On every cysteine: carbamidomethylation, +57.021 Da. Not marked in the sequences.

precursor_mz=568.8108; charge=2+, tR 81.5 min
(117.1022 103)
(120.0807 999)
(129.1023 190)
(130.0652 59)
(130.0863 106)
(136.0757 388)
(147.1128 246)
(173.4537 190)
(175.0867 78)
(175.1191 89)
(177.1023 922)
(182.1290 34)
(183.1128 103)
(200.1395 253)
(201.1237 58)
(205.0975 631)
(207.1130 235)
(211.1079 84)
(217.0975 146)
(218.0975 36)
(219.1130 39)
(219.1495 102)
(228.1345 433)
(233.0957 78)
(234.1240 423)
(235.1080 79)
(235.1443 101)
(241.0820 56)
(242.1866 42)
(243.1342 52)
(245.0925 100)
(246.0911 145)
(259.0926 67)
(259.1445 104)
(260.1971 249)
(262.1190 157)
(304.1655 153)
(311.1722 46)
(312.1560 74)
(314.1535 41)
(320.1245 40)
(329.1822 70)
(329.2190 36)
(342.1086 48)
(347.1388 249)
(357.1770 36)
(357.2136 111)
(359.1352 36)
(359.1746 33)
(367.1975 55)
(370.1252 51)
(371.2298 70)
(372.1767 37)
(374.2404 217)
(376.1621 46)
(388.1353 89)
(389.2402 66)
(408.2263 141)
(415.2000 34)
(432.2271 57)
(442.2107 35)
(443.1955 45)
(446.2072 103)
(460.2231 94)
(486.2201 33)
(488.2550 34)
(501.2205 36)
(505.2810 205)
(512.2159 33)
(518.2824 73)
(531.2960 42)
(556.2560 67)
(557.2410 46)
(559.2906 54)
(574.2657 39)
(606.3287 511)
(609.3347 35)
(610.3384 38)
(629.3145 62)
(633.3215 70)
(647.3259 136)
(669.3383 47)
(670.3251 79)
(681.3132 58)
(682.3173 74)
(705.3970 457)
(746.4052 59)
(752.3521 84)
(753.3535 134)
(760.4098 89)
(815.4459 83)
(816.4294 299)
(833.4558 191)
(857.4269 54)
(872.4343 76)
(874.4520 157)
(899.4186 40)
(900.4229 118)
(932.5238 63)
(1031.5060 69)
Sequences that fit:
1. GFVQVTMNIK, probability 0.99
Theoretical neutral mass: 1135.6060 Da
Share of listed intensity explained: 59%
Cleavages seen: 8 of 9
Order taken from the database: G1-F2
Fragment ions:
147.11  y1 +K
260.20  y2 +I
374.24  y3 +N
505.28  y4 +M
606.33  y5 +T
705.40  y6 +V
833.46  y7 +Q
932.52  y8 +V
205.10  b2 +GF
304.17  b3 +V
432.23  b4 +Q
531.30  b5 +V
129.10  y1-H2O
130.09  y1-NH3
242.19  y2-H2O
357.21  y3-NH3
488.26  y4-NH3
815.45  y7-H2O
816.43  y7-NH3
408.23  y7-H2O^2+
415.20  b4-NH3
177.10  a2
183.11  int. VT-H2O
200.14  int. VQ-CO
201.12  int. VT
218.10  int. MN-CO
228.13  int. VQ
233.10  int. TM
246.09  int. MN
311.17  int. QVT-H2O
329.18  int. QVT
347.14  int. TMN
359.17  int. MNI
446.21  int. VTMN
460.22  int. QVTM
120.08  imm. F
Probably co-isolated: NFNIEEELK (2+, m/z 568.29): b2 262.12, b3 376.16, y3 389.24, y4 518.28, y5 647.33, y6 760.41, y7 874.45

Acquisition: The sample was obtained from Fusobacterium nucleatum subsp. nucleatum ATCC 23726. Sample conditions: strain: ATCC 23726; material: cells; genome: NZ_CP028109.1. Proteolysis: trypsin. MS2 spectra: HCD, acquired on Orbitrap Fusion.